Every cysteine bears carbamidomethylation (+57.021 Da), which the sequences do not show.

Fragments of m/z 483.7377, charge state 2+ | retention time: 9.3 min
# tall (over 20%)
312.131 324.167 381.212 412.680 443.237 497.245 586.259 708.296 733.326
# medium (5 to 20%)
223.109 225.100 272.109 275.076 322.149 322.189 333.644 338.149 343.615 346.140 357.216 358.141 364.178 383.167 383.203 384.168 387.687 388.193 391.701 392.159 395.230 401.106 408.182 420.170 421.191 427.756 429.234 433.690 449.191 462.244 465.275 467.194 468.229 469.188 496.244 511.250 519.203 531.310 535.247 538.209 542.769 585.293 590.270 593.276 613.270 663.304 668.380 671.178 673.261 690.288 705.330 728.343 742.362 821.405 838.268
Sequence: unidentified

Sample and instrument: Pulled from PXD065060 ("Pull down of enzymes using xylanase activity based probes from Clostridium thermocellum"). Sample species: Acetivibrio thermocellus DSM 2360. The sample: strain: DSM 2360; material: secretome; medium: MTC medium with cellobiose. Digestion of the proteins employed trypsin. Analysis was carried out on timsTOF HT.